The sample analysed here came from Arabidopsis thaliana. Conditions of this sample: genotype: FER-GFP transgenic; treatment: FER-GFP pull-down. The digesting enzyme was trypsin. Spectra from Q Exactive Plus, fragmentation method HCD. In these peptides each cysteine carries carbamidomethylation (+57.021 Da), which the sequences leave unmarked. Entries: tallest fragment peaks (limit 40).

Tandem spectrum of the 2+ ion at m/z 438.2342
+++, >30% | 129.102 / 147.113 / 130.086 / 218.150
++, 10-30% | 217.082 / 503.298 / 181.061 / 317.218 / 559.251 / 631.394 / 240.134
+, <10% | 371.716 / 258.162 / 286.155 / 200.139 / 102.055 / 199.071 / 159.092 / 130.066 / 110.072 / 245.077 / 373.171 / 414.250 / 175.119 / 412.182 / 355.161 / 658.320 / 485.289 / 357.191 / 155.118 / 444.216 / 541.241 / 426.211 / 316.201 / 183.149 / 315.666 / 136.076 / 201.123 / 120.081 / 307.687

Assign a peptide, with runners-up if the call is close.
DEKWVAK
Confidence: 99%

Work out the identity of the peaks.
147.113 (y(1)) | 218.150 (y(2)) | 317.218 (y(3)) | 503.298 (y(4)) | 631.394 (y(5)) | 316.201 (y(5)^2) | 245.077 (b(2)) | 373.171 (b(3)) | 559.251 (b(4)) | 658.320 (b(5)) | 129.102 (y(1)-H2O) | 130.086 (y(1)-NH3) | 200.139 (y(2)-H2O) | 201.123 (y(2)-NH3) | 485.289 (y(4)-H2O) | 307.687 (y(5)-NH3^2) | 371.716 (y(6)-H2O^2) | 355.161 (b(3)-H2O) | 541.241 (b(4)-H2O) | 217.082 (a(2)) | 258.162 (internal-WV-CO) | 286.155 (internal-WV) | 357.191 (internal-WVA) | 414.250 (internal-KWV) | 102.055 (imm(E)) | 159.092 (imm(W))

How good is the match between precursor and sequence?
The mass error is -1.2 ppm, as the calculated m/z is 438.2347.

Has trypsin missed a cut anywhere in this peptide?
1 missed, following K3.